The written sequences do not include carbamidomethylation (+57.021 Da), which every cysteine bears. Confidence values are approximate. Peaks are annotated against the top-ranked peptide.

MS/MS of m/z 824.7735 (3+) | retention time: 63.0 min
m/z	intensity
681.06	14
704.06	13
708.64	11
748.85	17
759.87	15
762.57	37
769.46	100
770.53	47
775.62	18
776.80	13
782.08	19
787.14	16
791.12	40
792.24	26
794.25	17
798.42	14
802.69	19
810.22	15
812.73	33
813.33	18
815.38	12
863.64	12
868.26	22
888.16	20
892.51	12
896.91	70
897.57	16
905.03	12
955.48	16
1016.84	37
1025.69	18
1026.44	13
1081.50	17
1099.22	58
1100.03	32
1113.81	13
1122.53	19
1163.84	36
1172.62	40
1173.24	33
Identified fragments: 769.46 [y7], 770.53 [y7+i], 791.12 [y15^2], 802.69 [b15^2], 896.91 [y17^2], 955.48 [y9], 1025.69 [y20^2], 1099.22 [y21^2], 1172.62 [y22^2]
Peptide call: KFFGSLPDSWASGHSVPVVTVVR [probable, 90%]
Mods: none
Chemical formula: C115H174N30O31
Calculated mass: 2471.2961 Da
Error: +1.0 ppm
Intensity explained: 40%
Bond coverage: 8 of 22
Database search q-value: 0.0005
Protein: Protein HTATIP2 (HTATIP2, Q9BUP3)
Protein positions: 186-208

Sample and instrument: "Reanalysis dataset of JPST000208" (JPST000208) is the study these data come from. The sample was obtained from Homo sapiens. SILAC-labelled cell lysates (SW480 light, SW620 heavy) mixed, digested, separated by strong cation exchange fractionation followed by reversed-phase nanoLC-MS/MS with CID on an LTQ Orbitrap Velos. Conditions of this sample: material: cultured cells; health: colorectal cancer; mixed cell lines: SW480 (non-metastatic) and SW620 (metastatic). Proteolysis: trypsin. Recorded on LTQ Orbitrap Velos. Fragment m/z values are accurate only to about 0.5.